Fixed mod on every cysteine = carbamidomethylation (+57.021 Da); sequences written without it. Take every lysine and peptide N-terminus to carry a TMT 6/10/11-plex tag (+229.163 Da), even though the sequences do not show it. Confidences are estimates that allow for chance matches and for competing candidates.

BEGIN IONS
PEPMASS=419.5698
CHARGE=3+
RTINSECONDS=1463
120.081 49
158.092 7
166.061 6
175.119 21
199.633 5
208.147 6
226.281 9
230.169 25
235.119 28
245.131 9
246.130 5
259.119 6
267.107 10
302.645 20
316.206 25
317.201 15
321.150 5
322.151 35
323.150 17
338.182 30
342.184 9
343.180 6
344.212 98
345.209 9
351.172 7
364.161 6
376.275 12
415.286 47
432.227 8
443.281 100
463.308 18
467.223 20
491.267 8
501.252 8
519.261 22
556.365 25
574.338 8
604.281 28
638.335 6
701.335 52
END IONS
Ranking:
  NVIPHEYR (99%)
Elemental formula: C54[13C]4H90N15[15N]O15 | Calculated monoisotopic mass: 1255.6876 Da | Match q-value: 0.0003 | Taxon: Homo sapiens | Neutral mass: 1255.688 Da | Residues whose order the peaks leave open: none
Annotation: 158.092: y(1)-NH3 | 175.119: y(1) | 230.169: tag ion | 235.119: int. PH | 267.107: int. HE | 302.645: y(4) 2+ | 338.182: y(2) | 344.212: b(1) | 351.172: y(5) 2+ | 364.161: int. PHE | 415.286: a(2) | 443.281: b(2) | 467.223: y(3) | 556.365: b(3) | 604.281: y(4) | 701.335: y(5)

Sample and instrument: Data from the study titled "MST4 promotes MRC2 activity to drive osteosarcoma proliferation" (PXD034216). The sample comes from Homo sapiens. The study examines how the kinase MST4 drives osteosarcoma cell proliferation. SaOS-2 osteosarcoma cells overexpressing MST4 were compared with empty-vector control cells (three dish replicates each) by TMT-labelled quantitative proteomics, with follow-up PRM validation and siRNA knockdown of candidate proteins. Sample conditions: strain: SaOS-2; material: osteosarcoma cells; tmt mix: MST4 overexpression and empty vector control, three replicates each. Proteins were subjected to digestion with trypsin. MS instrument: Orbitrap Fusion | fragmentation: HCD.